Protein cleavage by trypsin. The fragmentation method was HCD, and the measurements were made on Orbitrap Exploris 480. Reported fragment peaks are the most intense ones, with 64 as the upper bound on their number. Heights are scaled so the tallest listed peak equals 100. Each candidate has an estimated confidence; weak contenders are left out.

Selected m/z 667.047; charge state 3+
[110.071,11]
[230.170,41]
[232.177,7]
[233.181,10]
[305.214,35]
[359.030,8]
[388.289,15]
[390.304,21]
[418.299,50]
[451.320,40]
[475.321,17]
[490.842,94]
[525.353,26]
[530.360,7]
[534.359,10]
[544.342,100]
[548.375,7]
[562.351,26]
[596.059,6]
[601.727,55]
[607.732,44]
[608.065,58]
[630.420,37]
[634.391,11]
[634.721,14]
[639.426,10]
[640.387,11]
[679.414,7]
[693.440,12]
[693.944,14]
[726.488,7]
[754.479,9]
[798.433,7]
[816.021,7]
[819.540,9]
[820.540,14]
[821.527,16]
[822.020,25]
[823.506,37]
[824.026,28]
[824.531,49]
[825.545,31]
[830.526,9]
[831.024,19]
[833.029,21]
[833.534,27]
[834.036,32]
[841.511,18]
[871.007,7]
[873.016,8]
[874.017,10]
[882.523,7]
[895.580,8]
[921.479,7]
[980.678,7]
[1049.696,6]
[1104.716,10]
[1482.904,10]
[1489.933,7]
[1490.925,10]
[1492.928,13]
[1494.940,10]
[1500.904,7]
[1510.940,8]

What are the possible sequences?
(tmtpro)-IGS(ph)PLS(ph)PK(tmtpro)K(tmtpro)
Posterior probability: 99%

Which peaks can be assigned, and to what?
ion	m/z
cleaved tag	305.214
a(1)	390.304
b(1)	418.299
y(1)	451.320
b(2)	475.321
y(3)^2	490.842
y(4)-H3PO4^2	525.353
b(3)-H3PO4	544.342
y(6)-H3PO4^2	630.420
parent-H3PO4^3	634.391
parent-H3PO4^3+i	634.721
y(6)^2	679.414
b(5)-H3PO4	754.479
b(6)-H3PO4	921.479
y(3)	980.678
y(4)-H3PO4	1049.696

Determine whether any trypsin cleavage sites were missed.
The number of missed sites is 1: after K8.